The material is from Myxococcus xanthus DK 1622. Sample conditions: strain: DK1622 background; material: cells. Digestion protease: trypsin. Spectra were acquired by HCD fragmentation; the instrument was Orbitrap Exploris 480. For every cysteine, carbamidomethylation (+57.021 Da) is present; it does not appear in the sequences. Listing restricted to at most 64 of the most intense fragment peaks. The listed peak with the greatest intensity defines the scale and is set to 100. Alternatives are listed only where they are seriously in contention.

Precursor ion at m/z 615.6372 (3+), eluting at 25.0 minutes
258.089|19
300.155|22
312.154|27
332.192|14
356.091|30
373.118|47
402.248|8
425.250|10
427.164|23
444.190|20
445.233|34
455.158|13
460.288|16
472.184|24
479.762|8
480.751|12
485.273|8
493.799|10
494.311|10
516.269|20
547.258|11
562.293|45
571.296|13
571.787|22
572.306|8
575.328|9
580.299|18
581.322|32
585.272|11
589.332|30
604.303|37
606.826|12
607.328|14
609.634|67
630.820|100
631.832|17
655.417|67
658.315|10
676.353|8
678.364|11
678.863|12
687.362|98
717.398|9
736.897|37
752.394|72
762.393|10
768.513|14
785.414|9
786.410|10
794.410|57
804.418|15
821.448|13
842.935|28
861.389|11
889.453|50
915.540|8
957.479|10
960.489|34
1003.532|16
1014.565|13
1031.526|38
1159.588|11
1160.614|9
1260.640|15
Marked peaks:
460.29	y4
589.33	y5
752.39	y6
889.45	y7
445.23	y7++
960.49	y8
480.75	y8++
1031.53	y9
516.27	y9++
1159.59	y10
580.30	y10++
1260.64	y11
630.82	y11++
687.36	y12++
736.90	y13++
794.41	y14++
842.94	y15++
562.29	y15+++
258.09	b2
373.12	b3
472.18	b4
585.27	b5
547.26	b10++
572.31	y5-NH3
571.30	y10-H2O++
571.79	y10-NH3++
678.36	y12-H2O++
785.41	y14-H2O++
444.19	a4
609.63	parent-H2O+++
312.15	internal PDV
678.86	y12-H2O++ 13C
Best candidate: CPDVLTQAAHYETLAR
Assignment confidence: 99%
PTMs: only the fixed ones
Molecular formula: C79H125N23O26S
Monoisotopic mass: 1843.8887 Da
Matched intensity: 67%
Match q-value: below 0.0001
Species: Myxococcus xanthus
Neutral mass: 1843.890 Da